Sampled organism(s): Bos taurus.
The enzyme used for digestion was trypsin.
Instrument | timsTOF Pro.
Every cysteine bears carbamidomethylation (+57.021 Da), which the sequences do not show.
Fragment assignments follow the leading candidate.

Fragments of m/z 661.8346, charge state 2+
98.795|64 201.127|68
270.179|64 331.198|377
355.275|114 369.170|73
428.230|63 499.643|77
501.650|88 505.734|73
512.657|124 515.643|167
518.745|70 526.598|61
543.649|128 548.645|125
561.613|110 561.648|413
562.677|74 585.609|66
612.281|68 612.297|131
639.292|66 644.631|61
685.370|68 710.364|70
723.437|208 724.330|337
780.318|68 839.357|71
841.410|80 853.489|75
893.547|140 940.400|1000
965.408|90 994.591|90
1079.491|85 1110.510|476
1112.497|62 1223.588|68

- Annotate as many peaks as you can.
  b3+ (270.18); y3+ (331.20); y11++ (612.30); y6+ (724.33); y7+ (839.36); y8+ (940.40); y10+ (1110.51); y11+ (1223.59)

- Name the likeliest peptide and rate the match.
  VLGITDMFDPSK 99%